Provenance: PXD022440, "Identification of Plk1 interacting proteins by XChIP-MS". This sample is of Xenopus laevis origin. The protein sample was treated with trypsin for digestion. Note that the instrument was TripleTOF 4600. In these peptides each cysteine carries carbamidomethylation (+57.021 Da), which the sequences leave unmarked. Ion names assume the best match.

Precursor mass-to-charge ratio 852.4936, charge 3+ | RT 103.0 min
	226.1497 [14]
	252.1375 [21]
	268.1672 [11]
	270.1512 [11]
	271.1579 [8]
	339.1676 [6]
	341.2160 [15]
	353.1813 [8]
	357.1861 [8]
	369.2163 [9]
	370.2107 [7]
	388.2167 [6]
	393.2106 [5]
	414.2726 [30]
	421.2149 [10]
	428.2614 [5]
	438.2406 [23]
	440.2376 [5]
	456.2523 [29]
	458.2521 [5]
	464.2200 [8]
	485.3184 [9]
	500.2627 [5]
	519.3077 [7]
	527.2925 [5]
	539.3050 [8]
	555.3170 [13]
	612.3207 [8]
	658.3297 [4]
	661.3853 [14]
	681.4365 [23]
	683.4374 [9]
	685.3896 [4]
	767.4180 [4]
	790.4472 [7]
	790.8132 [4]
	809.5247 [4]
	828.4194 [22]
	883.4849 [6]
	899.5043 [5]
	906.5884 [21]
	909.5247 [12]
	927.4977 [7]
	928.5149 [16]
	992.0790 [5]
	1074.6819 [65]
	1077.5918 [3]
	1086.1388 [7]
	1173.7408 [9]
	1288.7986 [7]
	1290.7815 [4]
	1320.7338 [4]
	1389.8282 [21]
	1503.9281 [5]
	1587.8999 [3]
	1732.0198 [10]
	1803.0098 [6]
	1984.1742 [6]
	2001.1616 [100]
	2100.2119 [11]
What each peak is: 268.1672 = int(AVP), 341.2160 = y7++, 369.2163 = int(PTAV), 414.2726 = y4, 438.2406 = b5-H2O, 456.2523 = b5, 485.3184 = y5, 555.3170 = b6, 681.4365 = y7, 809.5247 = y8, 906.5884 = y9, 992.0790 = y20-H2O++, 1074.6819 = y11, 1086.1388 = y22++, 1173.7408 = y12, 1288.7986 = y13, 1389.8282 = y14, 1732.0198 = y17, 1803.0098 = y18, 2001.1616 = y20, 2100.2119 = y21
Assignment: VSPTAVPTATQITDVPAPKPVAPAVK (90%)
Modifications: none
Theoretical neutral mass: 2554.4370 Da
Error: +8.6 ppm
Matched intensity: 59%
Bond coverage: 14 of 25
Precursor neutral mass: 2554.459 Da
Stretches of unproven order: V1-T4, P7-T8, T10-I12, P16-A17, P20-V21, P23-K26